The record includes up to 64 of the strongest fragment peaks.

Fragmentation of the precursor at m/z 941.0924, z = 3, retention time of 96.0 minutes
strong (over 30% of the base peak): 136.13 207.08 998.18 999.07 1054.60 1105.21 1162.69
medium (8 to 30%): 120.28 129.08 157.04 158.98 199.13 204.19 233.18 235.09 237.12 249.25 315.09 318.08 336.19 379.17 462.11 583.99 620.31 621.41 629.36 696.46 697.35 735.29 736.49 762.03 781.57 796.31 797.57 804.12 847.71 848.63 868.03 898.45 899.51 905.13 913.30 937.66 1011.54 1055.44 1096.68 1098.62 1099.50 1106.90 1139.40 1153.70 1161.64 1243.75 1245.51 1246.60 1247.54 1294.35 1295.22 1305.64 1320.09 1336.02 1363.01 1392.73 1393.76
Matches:
1. SFTYNTIGEDSDVFFSLYDMREGK | high
Modifications: none
Chemical formula: C126H181N29O43S
Theoretical neutral mass: 2820.2589 Da
Cleavages seen: 16 of 23
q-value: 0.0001
Protein's organism: Mus musculus
Neutral mass: 2820.255 Da
Labelled peaks:
m/z 129.08: y1-H2O
m/z 136.13: immonium Y
m/z 204.19: y2
m/z 207.08: a2
m/z 235.09: b2
m/z 318.08: b3-H2O
m/z 336.19: b3
m/z 620.31: y5
m/z 735.29: y6
m/z 804.12: y13++
m/z 847.71: y14++
m/z 898.45: y7
m/z 899.51: y7 iso1
m/z 905.13: y15++
m/z 998.18: y17++
m/z 1011.54: y8
m/z 1054.60: y18++
m/z 1098.62: y9
m/z 1099.50: y9 iso1
m/z 1105.21: y19++
m/z 1243.75: y21++
m/z 1245.51: y10
m/z 1246.60: y10 iso1
m/z 1294.35: y22++
m/z 1392.73: y11
m/z 1393.76: y11 iso1

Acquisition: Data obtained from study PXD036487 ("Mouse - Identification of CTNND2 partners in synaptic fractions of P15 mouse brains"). The sample was taken from Mus musculus. Sample details: strain: Swiss; material: brain synaptic membrane fraction; time: postnatal day 15. The sample was digested using trypsin. The spectra come from Orbitrap Fusion, and fragmentation was by HCD. Low-resolution MS/MS; allow 0.5 m/z on fragment masses.